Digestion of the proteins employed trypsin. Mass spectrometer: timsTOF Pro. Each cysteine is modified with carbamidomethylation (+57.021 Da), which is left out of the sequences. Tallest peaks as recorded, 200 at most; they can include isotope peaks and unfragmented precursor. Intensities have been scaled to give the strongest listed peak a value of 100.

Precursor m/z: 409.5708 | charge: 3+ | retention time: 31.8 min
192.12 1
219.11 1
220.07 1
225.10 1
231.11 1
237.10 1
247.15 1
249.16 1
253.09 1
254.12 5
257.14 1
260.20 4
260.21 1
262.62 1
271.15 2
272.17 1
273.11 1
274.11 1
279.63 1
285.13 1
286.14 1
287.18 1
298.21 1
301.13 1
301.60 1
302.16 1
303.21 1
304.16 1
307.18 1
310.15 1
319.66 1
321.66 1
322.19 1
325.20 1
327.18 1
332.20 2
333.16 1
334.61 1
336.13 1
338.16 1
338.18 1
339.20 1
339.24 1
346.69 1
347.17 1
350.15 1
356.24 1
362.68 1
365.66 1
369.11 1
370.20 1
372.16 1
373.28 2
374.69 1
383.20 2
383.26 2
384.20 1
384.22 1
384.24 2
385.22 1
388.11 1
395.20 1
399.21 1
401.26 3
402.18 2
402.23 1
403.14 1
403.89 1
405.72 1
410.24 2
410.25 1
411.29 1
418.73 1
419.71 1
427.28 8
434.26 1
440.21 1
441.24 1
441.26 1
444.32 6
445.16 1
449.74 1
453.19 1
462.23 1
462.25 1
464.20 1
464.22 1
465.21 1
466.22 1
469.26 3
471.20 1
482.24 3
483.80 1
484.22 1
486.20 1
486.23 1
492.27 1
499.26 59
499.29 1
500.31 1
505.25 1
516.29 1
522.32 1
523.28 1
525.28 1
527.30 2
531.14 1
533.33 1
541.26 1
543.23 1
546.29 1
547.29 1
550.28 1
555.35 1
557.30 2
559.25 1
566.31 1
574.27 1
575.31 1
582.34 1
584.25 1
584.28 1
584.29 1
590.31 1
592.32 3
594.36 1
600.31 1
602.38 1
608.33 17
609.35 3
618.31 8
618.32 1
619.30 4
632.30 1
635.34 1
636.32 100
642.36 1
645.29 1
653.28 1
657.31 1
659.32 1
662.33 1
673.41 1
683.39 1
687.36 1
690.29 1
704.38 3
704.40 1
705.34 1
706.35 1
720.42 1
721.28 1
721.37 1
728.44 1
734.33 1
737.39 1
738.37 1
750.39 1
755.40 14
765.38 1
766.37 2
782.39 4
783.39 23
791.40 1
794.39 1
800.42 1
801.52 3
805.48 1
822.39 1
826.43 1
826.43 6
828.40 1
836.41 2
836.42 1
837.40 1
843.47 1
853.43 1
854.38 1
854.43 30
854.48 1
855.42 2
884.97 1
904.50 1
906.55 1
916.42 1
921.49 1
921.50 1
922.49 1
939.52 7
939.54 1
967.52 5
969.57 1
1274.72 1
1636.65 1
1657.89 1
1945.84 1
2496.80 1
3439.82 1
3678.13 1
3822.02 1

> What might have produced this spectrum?
NRLDHFAIIK
Confidence in the match: 0.99
Other possibilities: nothing close

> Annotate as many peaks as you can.
m/z 219.11: internal FA
m/z 253.09: internal DH
m/z 254.12: b2-NH3
m/z 260.20: y2
m/z 271.15: b2
m/z 298.21: internal AII
m/z 310.15: b5-NH3++
m/z 332.20: internal FAI
m/z 356.24: a3
m/z 373.28: y3
m/z 383.20: b6-H2O++
m/z 385.22: internal RLD
m/z 403.89: parent-NH3+++
m/z 444.32: y4
m/z 469.26: internal HFAI
m/z 482.24: b4-NH3
m/z 499.26: b4
m/z 608.33: a5
m/z 618.31: b5-H2O
m/z 619.30: b5-NH3
m/z 636.32: b5
m/z 755.40: a6
m/z 765.38: b6-H2O
m/z 766.37: b6-NH3
m/z 783.39: b6
m/z 826.43: a7
m/z 836.41: b7-H2O
m/z 837.40: b7-NH3
m/z 843.47: y7
m/z 854.43: b7
m/z 939.52: a8
m/z 967.52: b8

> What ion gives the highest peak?
Ion b5 is the peak at m/z 636.32: the first 5 residues (NRLDH), charge 1+.

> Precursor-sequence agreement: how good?
The theoretical value, m/z 409.5717, yields a relative error of -2.1 ppm.

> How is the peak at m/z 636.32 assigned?
Identity of m/z 636.32: b5 - the first 5 residues (NRLDH), charge 1+.

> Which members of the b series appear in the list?
b2, b4, b5, b6, b7 and b8.